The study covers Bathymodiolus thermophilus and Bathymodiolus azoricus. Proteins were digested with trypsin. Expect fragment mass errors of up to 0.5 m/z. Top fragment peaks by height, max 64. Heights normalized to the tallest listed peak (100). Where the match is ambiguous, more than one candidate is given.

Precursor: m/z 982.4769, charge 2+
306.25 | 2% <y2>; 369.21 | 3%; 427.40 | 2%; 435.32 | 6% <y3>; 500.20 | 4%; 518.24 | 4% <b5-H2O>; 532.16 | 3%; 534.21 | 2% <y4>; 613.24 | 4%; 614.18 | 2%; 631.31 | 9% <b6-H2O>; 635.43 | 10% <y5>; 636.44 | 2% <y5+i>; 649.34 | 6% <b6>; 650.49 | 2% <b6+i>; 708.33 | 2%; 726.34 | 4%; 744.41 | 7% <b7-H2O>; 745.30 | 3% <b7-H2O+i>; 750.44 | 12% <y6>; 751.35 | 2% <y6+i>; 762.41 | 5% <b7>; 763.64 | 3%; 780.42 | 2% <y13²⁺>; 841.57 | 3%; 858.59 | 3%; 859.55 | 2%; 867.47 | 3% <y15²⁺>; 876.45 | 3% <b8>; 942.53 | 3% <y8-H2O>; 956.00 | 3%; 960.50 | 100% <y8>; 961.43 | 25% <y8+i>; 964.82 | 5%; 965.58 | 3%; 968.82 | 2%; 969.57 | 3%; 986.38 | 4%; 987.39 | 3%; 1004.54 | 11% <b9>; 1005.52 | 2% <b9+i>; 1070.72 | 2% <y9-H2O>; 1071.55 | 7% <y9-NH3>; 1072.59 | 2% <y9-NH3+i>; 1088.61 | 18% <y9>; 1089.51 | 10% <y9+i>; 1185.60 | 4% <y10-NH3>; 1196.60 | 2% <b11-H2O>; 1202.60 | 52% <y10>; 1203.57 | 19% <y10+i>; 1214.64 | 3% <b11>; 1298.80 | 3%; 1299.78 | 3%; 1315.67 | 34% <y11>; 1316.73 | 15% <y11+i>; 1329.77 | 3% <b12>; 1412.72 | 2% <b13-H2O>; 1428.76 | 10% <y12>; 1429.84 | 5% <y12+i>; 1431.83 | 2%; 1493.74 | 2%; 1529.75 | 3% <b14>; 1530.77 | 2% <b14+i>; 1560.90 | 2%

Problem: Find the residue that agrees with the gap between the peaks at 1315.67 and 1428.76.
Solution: Gap 113.09: leucine or isoleucine (L/I), residue mass 113.08.

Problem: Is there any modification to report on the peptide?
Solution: No modifications to list.

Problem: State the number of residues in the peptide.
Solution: Length: 17 residues.

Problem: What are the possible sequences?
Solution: ETSSMIINQPLDTVEMR (confidence 0.99)

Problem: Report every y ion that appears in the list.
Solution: y2, y3, y4, y5, y6, y8, y9, y10, y11, y12, y13 and y15.

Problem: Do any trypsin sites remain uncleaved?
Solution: The peptide contains none.

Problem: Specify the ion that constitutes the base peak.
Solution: m/z 960.50 is y8: the last 8 residues (PLDTVEMR), charge 1+.

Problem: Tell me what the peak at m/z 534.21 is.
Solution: m/z 534.21 corresponds to y4, i.e. the last 4 residues (VEMR), charge 1+.